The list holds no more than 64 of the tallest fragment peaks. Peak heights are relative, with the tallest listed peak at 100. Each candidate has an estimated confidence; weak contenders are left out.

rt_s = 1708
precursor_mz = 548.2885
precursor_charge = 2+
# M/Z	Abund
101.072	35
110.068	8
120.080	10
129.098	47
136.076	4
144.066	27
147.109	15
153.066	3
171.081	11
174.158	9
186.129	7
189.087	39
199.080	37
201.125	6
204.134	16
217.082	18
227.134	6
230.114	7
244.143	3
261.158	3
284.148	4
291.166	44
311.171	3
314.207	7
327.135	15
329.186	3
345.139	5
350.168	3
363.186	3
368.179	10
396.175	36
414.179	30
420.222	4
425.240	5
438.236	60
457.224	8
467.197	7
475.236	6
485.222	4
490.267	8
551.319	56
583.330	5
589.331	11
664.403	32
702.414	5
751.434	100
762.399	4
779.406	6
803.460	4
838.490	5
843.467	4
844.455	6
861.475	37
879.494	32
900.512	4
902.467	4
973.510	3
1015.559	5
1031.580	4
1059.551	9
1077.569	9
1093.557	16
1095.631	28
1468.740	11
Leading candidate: DTQSIIFSGK - 0.50; DTQSILFSGK - 0.50
Measured neutral mass: 1094.562 Da
Annotation (best match):
101.072	immonium Q
120.080	immonium F
189.087	a2
201.125	int SI
204.134	y2
217.082	b2
230.114	int TQ
261.158	int IF
291.166	y3
314.207	int SII
345.139	b3
420.222	y4-H2O
438.236	y4
551.319	y5
664.403	y6
751.434	y7
861.475	y8-H2O
879.494	y8

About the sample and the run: Proteins were digested with trypsin.